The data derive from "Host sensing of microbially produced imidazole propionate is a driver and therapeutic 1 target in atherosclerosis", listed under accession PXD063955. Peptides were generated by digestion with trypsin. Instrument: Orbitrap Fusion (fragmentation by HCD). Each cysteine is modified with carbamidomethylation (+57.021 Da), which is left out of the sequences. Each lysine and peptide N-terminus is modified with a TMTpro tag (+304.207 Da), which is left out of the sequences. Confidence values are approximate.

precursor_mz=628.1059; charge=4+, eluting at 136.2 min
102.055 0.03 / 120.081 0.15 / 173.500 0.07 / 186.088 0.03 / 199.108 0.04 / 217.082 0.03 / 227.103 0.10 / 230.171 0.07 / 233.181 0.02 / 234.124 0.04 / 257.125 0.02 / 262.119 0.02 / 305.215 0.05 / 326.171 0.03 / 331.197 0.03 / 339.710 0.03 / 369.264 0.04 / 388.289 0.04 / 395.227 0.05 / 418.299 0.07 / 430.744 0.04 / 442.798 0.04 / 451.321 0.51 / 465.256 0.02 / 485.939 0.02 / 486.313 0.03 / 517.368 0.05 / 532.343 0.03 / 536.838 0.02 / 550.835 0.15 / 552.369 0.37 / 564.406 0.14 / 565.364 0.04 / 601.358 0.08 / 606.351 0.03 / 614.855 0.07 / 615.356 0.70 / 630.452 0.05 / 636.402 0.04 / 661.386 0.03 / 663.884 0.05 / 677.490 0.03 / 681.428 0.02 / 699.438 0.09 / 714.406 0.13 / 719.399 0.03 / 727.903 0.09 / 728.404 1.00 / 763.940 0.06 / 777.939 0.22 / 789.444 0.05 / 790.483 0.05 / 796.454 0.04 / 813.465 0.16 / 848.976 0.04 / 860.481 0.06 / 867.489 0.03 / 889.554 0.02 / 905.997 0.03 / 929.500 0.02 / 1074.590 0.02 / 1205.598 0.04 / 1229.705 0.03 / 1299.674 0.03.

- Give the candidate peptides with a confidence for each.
  KFSEEPEVAANFTK, 99%

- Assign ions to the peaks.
  E immonium = 102.055, F immonium = 120.081, internal-AN = 186.088, internal-EP-CO = 199.108, internal-SE = 217.082, internal-EP = 227.103, internal-NF-CO = 234.124, internal-AAN = 257.125, internal-NF = 262.119, whole tag = 305.215, internal-PEV = 326.171, b1++ = 369.264, b2++ = 442.798, y1 = 451.321, b3++ = 486.313, b4++ = 550.835, y2 = 552.369, b5-H2O++ = 606.351, b5++ = 615.356, b6++ = 663.884, y3-H2O = 681.428, y3 = 699.438, b7-H2O++ = 719.399, b7++ = 728.404, b8++ = 777.939, y4-NH3 = 796.454, b10++ = 848.976, y5-NH3 = 867.489, b11++ = 905.997, b5 = 1229.705